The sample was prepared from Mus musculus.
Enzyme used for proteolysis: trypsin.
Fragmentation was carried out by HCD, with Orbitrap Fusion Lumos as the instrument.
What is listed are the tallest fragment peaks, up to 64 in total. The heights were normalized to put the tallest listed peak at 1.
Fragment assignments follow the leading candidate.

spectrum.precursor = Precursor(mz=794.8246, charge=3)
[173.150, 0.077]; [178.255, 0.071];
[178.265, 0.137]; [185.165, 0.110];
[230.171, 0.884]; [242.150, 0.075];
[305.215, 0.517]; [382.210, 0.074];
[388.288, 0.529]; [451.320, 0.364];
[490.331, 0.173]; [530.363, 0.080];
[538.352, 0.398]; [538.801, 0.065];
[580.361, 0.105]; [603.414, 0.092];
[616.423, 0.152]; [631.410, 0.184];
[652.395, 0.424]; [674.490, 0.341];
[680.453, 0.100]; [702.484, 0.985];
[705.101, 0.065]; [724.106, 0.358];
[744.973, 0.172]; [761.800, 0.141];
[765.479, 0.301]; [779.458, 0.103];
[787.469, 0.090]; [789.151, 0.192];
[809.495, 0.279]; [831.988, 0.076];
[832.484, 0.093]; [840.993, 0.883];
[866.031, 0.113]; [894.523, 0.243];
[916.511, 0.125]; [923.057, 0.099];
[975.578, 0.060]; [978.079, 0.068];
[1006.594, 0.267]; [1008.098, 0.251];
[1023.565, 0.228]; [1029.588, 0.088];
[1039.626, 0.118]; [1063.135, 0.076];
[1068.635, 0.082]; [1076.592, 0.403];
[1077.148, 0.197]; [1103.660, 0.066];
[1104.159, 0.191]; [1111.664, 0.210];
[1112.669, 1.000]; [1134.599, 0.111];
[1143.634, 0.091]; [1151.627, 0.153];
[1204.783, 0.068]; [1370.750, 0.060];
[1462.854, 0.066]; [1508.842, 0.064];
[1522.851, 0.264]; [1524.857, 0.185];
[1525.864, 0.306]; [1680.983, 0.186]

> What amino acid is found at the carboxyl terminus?
K, that is, lysine.

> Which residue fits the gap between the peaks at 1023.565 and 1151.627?
The interval measures 128.062 and matches glutamine (Q), residue mass 128.059.

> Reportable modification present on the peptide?
Reportable modification: yes; a TMTpro tag on K4, a TMTpro tag on K6 and a TMTpro tag on K13.

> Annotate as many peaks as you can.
{"y(1) +K(tmtpro)": 451.320, "y(2) +S": 538.352, "y(3) +N": 652.395, "y(4) +L": 765.479, "y(5) +E": 894.523, "y(6) +E": 1023.565, "y(7) +Q": 1151.627, "y(9) +PK(tmtpro)": 1680.983, "y(9)++": 840.993, "y(10)+++ +K(tmtpro)": 705.101, "y(11)+++ +G": 724.106, "y(12)+++ +L": 761.800, "b(4)": 702.484, "b(6)++ +PK(tmtpro)": 616.423, "b(7)++ +Q": 680.453, "b(8)++ +E": 744.973, "b(9)++ +E": 809.495, "b(10)++ +L": 866.031, "b(11)++ +N": 923.057, "y(7)-NH3": 1134.599, "y(9)-H2O++": 831.988, "y(9)-NH3++": 832.484, "y(11)-NH3++": 1077.148, "a(2)": 185.165, "a(4)": 674.490, "parent-NH3+++": 789.151, "int GK(tmtpro)": 490.331, "int K(tmtpro)P": 530.363, "int LGK(tmtpro)": 603.414, "int PK(tmtpro)QE": 787.469, "int PK(tmtpro)QEE": 916.511, "int PK(tmtpro)QEEL": 1029.588, "cleaved tag": 305.215}

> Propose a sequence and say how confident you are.
VLGK(tmtpro)PK(tmtpro)QEELNSK(tmtpro)
Certainty: high, 99%